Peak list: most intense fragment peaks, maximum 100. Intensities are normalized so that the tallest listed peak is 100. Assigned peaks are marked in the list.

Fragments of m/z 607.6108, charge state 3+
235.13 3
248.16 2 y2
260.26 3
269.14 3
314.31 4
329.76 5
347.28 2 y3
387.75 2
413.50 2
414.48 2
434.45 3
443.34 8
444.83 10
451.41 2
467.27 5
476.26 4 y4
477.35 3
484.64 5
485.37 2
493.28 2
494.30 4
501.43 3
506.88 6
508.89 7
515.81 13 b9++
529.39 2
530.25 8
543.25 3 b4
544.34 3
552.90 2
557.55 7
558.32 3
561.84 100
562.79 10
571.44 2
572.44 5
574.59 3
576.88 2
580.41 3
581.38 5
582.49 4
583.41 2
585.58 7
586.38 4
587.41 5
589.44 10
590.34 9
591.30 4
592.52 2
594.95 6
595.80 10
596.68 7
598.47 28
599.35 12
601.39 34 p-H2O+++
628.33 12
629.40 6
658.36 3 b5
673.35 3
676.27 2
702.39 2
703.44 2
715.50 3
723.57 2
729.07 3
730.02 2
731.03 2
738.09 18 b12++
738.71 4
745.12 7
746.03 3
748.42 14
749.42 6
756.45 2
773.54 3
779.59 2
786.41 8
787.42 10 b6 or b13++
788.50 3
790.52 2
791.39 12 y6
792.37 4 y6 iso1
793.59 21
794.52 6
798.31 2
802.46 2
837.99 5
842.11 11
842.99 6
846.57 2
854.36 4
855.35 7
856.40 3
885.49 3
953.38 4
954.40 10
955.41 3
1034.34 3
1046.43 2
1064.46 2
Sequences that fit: {"KREEDEGGEWEEVTK": "90%"}
Calculated monoisotopic mass: 1819.8224 Da; Precursor mass error: -6.5 ppm; Explained intensity: 16%; Backbone bonds with an ion: 6 of 14; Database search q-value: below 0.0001; Neutral mass: 1819.811 Da

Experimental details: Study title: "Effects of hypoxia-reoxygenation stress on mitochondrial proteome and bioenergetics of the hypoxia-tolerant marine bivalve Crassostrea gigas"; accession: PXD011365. Sample: Magallana gigas. The sample: material: gill mitochondria; extract: phosphoprotein-enriched mitochondrial proteins. Proteolysis was carried out with trypsin. Low-resolution MS/MS; allow 0.5 m/z on fragment masses.